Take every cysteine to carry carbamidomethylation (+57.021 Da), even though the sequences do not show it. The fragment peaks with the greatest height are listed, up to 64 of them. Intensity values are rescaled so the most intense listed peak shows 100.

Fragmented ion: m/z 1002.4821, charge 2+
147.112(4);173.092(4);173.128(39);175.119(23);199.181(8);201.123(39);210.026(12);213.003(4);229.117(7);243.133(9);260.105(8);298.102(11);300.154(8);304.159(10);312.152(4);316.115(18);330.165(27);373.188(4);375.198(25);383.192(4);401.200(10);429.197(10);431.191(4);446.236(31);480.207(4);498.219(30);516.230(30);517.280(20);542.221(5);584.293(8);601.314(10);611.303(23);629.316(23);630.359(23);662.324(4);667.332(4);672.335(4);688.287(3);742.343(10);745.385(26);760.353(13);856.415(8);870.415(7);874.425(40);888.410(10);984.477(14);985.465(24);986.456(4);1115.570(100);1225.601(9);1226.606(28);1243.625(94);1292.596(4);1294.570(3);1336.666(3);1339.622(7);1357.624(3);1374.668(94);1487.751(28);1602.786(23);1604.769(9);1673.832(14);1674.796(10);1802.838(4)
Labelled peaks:
y1: 175.119
y2: 304.159
y3: 375.198
y4: 446.236
y6: 630.359
y7: 745.385
y8: 874.425
y10: 1115.570
y11: 1243.625
y12: 1374.668
y13: 1487.751
y14: 1602.786
b2: 201.123
b3: 330.165
b4: 401.200
b5: 516.230
b6: 629.316
b7: 760.353
b8: 888.410
y8-H2O: 856.415
y9-NH3: 985.465
y11-NH3: 1226.606
b3-H2O: 312.152
b4-H2O: 383.192
b5-H2O: 498.219
b6-H2O: 611.303
b7-H2O: 742.343
b9-NH3: 984.477
a2: 173.128
int(DL): 229.117
int(LE): 243.133
int(MQ): 260.105
int(EAD-H2O): 298.102
int(ADL): 300.154
int(EAD): 316.115
int(LMQ): 373.188
int(LEAD): 429.197
Leading candidate: SLEADLMQLQEDLAAAER via the M+1 peak
Estimated confidence: high
Elemental formula: C83H139N23O32S
Monoisotopic mass: 2001.9677 Da
Protein: Myosin-11 (MYH11, P35749)
Species: Homo sapiens
Measured neutral mass: 2002.950 Da (M+1 peak)
Order taken from the database: S1-L2, L9-Q10, L13-A14

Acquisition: Sampled organism(s): Homo sapiens. Experimental condition: material: lung tissue; clinical group: adjacent non-malignant lung tissue; method: nanoLC-MS/MS, Q Exactive Plus, data-dependent, label-free. Proteins were proteolysed with trypsin. For these spectra the fragmentation method was HCD.